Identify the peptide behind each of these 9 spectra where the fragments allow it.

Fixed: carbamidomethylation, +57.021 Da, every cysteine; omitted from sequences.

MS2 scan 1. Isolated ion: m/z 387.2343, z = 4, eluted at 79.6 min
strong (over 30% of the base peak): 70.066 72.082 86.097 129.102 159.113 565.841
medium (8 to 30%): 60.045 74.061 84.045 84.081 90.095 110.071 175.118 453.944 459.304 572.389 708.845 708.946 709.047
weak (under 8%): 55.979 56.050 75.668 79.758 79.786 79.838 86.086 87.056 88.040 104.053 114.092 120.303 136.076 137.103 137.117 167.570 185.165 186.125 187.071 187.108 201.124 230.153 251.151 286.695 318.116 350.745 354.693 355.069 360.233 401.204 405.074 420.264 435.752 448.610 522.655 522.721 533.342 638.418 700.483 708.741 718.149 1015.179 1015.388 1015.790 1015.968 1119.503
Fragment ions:
a1	60.045
immonium V	72.082
immonium T	74.061
immonium E-H2O	84.045
immonium K-NH3	84.081
immonium L/I	86.097
immonium M	104.053
a2	159.113
y1	175.118
int KG	186.125
int GE	187.071
b2	187.108
int VT	201.124
y4++	230.153
y5++	286.695
y6++	350.745
y3	360.233
y11+++	420.264
y12+++	453.944
y4	459.304
y10++	565.841
y5	572.389
y6	700.483
Peptide: SVTKGEMLKIVGKR - 99%
Intensity explained: 56%

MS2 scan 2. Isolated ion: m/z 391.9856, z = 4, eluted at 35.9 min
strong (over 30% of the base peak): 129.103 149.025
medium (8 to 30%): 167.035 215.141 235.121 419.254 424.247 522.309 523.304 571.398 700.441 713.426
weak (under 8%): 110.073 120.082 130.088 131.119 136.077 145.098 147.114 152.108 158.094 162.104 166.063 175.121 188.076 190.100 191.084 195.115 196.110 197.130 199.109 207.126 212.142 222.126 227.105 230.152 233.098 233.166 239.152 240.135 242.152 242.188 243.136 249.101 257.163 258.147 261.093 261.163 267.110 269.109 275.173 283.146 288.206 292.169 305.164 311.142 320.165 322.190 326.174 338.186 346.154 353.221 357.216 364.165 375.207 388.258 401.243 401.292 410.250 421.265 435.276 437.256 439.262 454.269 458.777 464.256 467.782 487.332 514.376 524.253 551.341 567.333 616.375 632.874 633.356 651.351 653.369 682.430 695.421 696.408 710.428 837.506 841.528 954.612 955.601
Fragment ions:
immonium F	120.082
y1-H2O	129.103
y1-NH3	130.088
immonium Y	136.077
a2	145.098
y1	147.114
y2-H2O	257.163
y2-NH3	258.147
y2	275.173
y6++	357.216
y3	388.258
y7++	421.265
b4	464.256
y4	487.332
p+++	522.309
y9++	551.341
y5	616.375
y10++	632.874
y6-H2O	695.421
y6	713.426
y7	841.528
y8	954.612
Peptide: ATKYFLKPEVLQK - 90%
Intensity explained: 22%

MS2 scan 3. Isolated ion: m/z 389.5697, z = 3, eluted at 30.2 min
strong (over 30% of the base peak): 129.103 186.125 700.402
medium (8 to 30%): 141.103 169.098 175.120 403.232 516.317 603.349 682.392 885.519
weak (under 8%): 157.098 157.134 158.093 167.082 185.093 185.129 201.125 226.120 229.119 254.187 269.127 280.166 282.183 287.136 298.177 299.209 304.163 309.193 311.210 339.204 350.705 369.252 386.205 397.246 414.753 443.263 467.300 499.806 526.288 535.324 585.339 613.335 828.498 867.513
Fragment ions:
a2	141.103
int PS-CO	157.098
int AL-CO	157.134
y1-NH3	158.093
int PS-H2O	167.082
b2	169.098
y1	175.120
int PS	185.093
int AL	185.129
int GK	186.125
int SL	201.125
int VE	229.119
a3	254.187
int PSL-H2O	280.166
b3	282.183
y2-NH3	287.136
int PSL	298.177
int LGK	299.209
y2	304.163
a4	311.210
b4	339.204
y6++	350.705
y3-NH3	386.205
int PSLV	397.246
y3	403.232
y7++	414.753
y8++	443.263
b5	467.300
y9++	499.806
y4	516.317
int PSLVE	526.288
y10++	535.324
y5-H2O	585.339
y5	603.349
y6-H2O	682.392
y6	700.402
y7	828.498
y8-H2O	867.513
y8	885.519
Peptide: PALGKPSLVER - 99%
Intensity explained: 86%

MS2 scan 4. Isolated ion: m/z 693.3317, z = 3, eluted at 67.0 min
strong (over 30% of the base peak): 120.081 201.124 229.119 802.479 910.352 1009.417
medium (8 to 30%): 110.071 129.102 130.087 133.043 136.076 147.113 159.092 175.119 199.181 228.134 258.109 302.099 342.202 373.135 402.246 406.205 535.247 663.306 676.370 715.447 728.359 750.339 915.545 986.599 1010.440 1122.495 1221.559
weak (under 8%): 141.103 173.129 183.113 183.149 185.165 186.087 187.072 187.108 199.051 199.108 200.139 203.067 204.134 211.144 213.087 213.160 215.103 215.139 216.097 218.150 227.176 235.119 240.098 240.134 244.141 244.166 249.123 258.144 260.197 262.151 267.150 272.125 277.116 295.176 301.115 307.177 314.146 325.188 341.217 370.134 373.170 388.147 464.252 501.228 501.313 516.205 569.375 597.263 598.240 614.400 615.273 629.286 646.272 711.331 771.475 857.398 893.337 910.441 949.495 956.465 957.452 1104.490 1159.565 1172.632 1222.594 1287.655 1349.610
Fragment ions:
immonium C(cam)	133.043
y1	175.119
a2	201.124
b2	229.119
y2-H2O	244.141
y2	262.151
b3	342.202
y4	406.205
y5	535.247
y6	663.306
b7-NH3	711.331
b7	728.359
y7	750.339
b8	857.398
y8-NH3	893.337
b9	956.465
Peptide: DILSNGQQ[Deamidated]VLVCSQEGSSR - 50%; or DILSN[Deamidated]GQQVLVCSQEGSSR - 40%; or DILSNGQ[Deamidated]QVLVCSQEGSSR - 5%
Too few site-determining ions to place the modification firmly.

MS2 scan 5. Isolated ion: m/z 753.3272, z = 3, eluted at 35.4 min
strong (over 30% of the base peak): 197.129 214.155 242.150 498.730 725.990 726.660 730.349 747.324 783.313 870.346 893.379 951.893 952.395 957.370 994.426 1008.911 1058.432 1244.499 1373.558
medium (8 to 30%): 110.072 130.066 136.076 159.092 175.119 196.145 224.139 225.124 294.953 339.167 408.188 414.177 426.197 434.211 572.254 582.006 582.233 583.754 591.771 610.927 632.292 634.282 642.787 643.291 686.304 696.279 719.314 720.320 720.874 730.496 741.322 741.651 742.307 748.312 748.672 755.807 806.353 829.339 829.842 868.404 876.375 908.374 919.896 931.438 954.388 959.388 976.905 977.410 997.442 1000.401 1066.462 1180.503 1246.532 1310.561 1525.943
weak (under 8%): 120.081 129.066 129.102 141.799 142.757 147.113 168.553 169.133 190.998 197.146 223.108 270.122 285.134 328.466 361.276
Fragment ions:
immonium H	110.072
immonium F	120.081
immonium W	159.092
y1	175.119
a2	214.155
b2-H2O	224.139
b2-NH3	225.124
b2	242.150
int FH	285.134
b3-NH3	339.167
int FHE	414.177
b4-NH3	426.197
b8-H2O++	434.211
b9-H2O++	498.730
y4	582.233
b10-H2O++	591.771
b11-NH3++	642.787
b11-NH3++ isotope	643.291
b12-NH3++	686.304
y5	696.279
y6-CH4SO	719.314
b7-H2O	730.349
p-H2O+++	747.324
y12++	755.807
y6	783.313
y13++	829.339
y13++ isotope	829.842
b8-NH3	868.404
y7	870.346
y15-CH4SO++	876.375
y8-CH4SO	893.379
y15++	908.374
y16-CH4SO++	919.896
y16++	951.893
y16++ isotope	952.395
y8	957.370
y9-CH4SO	994.426
b9-NH3	997.442
y17-NH3++	1000.401
y17++	1008.911
y9	1058.432
y10-CH4SO	1180.503
y10	1244.499
y11	1373.558
Peptide: QLNSGTFHEWTSSSNMM[Oxidation]ER - 55%; or QLNSGTFHEWTSSSNM[Oxidation]MER - 40%
Too few site-determining ions to place the modification firmly.

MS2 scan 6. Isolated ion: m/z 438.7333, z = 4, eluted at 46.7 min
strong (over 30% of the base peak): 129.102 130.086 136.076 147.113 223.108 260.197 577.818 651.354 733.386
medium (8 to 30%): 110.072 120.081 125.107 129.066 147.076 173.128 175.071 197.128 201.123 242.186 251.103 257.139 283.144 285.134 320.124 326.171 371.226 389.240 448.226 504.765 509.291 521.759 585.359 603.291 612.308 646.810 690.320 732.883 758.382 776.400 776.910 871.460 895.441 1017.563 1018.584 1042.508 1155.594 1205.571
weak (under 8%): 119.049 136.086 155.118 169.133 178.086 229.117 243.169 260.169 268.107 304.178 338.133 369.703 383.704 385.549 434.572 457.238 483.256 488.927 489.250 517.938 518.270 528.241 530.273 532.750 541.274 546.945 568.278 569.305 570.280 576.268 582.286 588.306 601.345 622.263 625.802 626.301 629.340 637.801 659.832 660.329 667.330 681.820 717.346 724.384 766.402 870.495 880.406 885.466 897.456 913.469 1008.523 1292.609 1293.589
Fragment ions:
immonium H	110.072
immonium F	120.081
y1-H2O	129.102
y1-NH3	130.086
immonium Y	136.076
int SS-CO	147.076
y1	147.113
int PV-CO	169.133
a2	173.128
int SS	175.071
int PV	197.128
b2	201.123
int SY-CO	223.108
int VE	229.117
y2-H2O	242.186
y2-NH3	243.169
int SY	251.103
int FH-CO	257.139
y2	260.197
int FH	285.134
int FR	304.178
int SSY-H2O	320.124
int EPV	326.171
int SSY	338.133
y3-H2O	371.226
y9+++	385.549
y3	389.240
y10+++	434.572
y11+++	488.927
y8++	509.291
y12+++	517.938
int FREP	530.273
y13+++	546.945
y9-NH3++	569.305
int HFRE	570.280
y9++	577.818
y5	585.359
int FHFR	588.306
y10++	651.354
y11++	732.883
y11++ isotope	733.386
y12++	776.400
y7	870.495
y8	1017.563
Peptide: LSSYFHFREPVELK - 99%
Intensity explained: 68%

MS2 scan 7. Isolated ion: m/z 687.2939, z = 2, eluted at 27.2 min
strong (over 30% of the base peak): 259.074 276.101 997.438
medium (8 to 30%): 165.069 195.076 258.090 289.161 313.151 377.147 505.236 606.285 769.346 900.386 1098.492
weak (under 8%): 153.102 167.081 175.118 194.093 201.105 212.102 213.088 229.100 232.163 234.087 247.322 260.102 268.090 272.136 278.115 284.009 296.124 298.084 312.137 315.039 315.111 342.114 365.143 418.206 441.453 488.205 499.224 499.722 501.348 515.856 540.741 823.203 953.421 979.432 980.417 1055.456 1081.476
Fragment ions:
y1	175.118
int PM-CO	201.105
b2-CH4SO	212.102
int PM	229.100
b2-H2O	258.090
b2-NH3	259.074
y2-NH3	272.136
b2	276.101
y2	289.161
b3-CH4SO	313.151
b3	377.147
y3	418.206
y4-NH3	488.205
y8++	499.224
y8++ isotope	499.722
y4	505.236
y9-H2O++	540.741
y5	606.285
y6	769.346
y7	900.386
y8-H2O	979.432
y8-NH3	980.417
y8	997.438
y9	1098.492
Peptide: M[Oxidation]QTPMYTSENR - 99%
Intensity explained: 81%

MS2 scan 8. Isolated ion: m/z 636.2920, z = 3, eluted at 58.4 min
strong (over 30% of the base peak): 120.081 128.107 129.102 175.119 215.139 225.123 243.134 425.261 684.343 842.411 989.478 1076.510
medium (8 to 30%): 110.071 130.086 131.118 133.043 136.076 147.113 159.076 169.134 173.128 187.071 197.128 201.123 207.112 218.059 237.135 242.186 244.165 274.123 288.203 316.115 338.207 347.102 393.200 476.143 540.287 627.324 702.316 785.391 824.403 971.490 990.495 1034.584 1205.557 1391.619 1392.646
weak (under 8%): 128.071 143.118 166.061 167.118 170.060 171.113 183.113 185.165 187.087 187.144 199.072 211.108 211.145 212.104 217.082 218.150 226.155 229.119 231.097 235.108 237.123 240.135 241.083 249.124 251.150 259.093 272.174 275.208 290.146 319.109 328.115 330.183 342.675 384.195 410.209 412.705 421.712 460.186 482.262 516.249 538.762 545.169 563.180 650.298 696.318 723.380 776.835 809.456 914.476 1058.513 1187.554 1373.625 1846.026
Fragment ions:
immonium H	110.071
immonium F	120.081
a1	128.107
immonium C(cam)	133.043
int GT	159.076
int SL-CO	173.128
y1	175.119
int SL-H2O	183.113
int GE	187.071
int ES-H2O	199.072
int SL	201.123
int SF-CO	207.112
a2	215.139
int ES	217.082
int CG	218.059
b2-H2O	225.123
int EE-CO	231.097
int SF	235.108
int EE-H2O	241.083
b2	243.134
int HI	251.150
int EE	259.093
int LC	274.123
y2	288.203
int GEE	316.115
b3-H2O	338.207
y6++	342.675
int CGE	347.102
y7-H2O++	384.195
y7++	393.200
y8-H2O++	412.705
y8++	421.712
y3	425.261
int LCGE	460.186
int CGEE	476.143
b4	516.249
y10++	538.762
y4	540.287
y5	627.324
y6	684.343
y13++	696.318
b6	702.316
y7	785.391
y8-H2O	824.403
y8	842.411
y9	989.478
y10-H2O	1058.513
y10	1076.510
y11-H2O	1187.554
y11	1205.557
y13-H2O	1373.625
y13	1391.619
Peptide: [Acetyl]-LSLCGEESFGTGSDHIR - 99%
Intensity explained: 71%

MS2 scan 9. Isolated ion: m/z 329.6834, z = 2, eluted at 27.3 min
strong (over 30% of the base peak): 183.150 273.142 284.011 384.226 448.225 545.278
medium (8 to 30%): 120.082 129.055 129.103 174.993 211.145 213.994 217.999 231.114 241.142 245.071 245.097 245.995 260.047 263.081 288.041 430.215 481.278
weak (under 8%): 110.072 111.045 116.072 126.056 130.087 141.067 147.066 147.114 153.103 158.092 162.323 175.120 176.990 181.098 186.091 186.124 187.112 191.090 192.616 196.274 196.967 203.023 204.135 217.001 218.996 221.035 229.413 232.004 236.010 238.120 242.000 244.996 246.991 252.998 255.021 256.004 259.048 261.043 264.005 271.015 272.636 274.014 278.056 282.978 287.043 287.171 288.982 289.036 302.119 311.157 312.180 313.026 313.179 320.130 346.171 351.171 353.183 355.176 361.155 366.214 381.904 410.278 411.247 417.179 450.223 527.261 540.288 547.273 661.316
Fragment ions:
y1-H2O	129.103
y1-NH3	130.087
y1	147.114
a2	183.150
y2-H2O	186.124
y2	204.135
b2	211.145
y5-CH4SO++	241.142
int PM[Oxidation]	245.097
y5++	273.142
y3-CH4SO	287.171
int PM[Oxidation]G	302.119
y3	351.171
y4-CH4SO	384.226
y4-H2O	430.215
y4	448.225
y5-CH4SO	481.278
y5	545.278
Peptide: LPPM[Oxidation]GK - 99%
Intensity explained: 55%

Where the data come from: Taxon: Homo sapiens. Digestion protease: trypsin. Fragmentation technique: HCD.